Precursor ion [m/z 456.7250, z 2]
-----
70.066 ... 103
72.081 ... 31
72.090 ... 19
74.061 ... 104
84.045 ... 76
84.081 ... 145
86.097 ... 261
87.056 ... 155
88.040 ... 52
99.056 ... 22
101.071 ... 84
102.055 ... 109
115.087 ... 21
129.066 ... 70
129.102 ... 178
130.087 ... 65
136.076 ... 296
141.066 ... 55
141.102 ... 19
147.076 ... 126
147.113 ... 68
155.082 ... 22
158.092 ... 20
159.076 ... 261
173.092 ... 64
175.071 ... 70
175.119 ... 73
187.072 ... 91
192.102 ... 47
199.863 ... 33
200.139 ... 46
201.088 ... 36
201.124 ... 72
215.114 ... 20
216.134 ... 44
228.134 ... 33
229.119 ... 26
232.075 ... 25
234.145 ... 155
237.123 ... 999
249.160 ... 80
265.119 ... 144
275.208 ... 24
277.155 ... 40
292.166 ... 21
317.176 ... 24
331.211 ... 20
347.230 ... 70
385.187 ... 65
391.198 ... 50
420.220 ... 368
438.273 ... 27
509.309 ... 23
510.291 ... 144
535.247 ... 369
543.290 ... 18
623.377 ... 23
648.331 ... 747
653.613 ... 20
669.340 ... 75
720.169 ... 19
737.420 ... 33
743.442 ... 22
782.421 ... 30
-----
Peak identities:
mz,ion
175.119,y1
420.220,y4
535.247,y5
648.331,y6
265.119,b2
158.092,y1-NH3
215.114,y2-NH3
74.061,a1
237.123,a2
201.124,int. LD-CO
229.119,int. LD
249.160,int. YL-CO
277.155,int. YL
86.097,immonium L/I
88.040,immonium D
136.076,immonium Y
Proposed peptides:
1. TYLDTSGR - 99%
Calculated monoisotopic mass: 911.4349 Da
Error: +0.6 ppm
Intensity explained: 55%
Cleavages seen: 4 of 7
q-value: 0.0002
Neutral mass: 911.435 Da
Residues whose order the peaks leave open: T1-Y2, T5-G7
Apparently also in the isolation window: SSNIYISK, charge 2, m/z 456.25; its peaks: y1 147.113, b2 175.071, y2 234.145, y3 347.230, y4 510.291, y5 623.377, y6 737.420

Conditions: This sample is of Schistosoma mansoni origin. Sample details: material: esophageal fragment; time: adult, 45 days after mouse infection. The enzyme used for digestion was trypsin.